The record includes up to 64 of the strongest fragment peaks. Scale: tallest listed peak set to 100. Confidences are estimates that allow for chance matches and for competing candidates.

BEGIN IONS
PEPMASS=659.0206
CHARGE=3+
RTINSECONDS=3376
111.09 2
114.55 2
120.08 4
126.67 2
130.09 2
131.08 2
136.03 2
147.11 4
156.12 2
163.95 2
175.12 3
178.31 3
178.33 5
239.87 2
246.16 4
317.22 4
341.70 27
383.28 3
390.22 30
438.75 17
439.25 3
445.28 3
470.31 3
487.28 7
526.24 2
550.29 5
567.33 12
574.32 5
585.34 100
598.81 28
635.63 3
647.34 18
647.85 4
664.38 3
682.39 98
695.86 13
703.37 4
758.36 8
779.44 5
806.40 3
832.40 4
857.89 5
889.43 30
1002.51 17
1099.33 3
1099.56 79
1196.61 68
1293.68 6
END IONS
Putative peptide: RLLSDPPPPLGEEEQGLK, 99%
Modifications: none
Monoisotopic mass: 1974.0422 Da
Marked peaks:
585.34  b5
682.39  b6
1099.56  y10
1196.61  y11
889.43  y8
390.22  b7++
598.81  y11++
341.70  b6++
647.34  y12++
1002.51  y9
438.75  b8++
695.86  y13++
567.33  b5-H2O
487.28  b9++
1293.68  y12
574.32  y5
779.44  b7
550.29  y10++
832.40  y7
147.11  y1
703.37  y6
317.22  y3
470.31  b4
445.28  y4
664.38  b6-H2O
130.09  y1-NH3

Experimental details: The study's record names Yarrowia lipolytica and Rhodotorula toruloides. The study tests whether lipid accumulation in nitrogen- or phosphorus-limited oleaginous yeasts comes from higher lipid biosynthetic flux or from less dilution by growth, using 13C-glucose tracing and quantitative proteomics in Rhodotorula toruloides and Yarrowia lipolytica. These runs are label-free, absolute-quantification proteomics of R. toruloides lysate spiked with the UPS2 standard and fractionated by reverse-phase HPLC. Recorded for this sample: strain: IFO0880; material: cells; method: label-free data-dependent acquisition, Orbitrap Fusion Lumos. The peptides result from digestion with trypsin. Fragment ions were generated by HCD.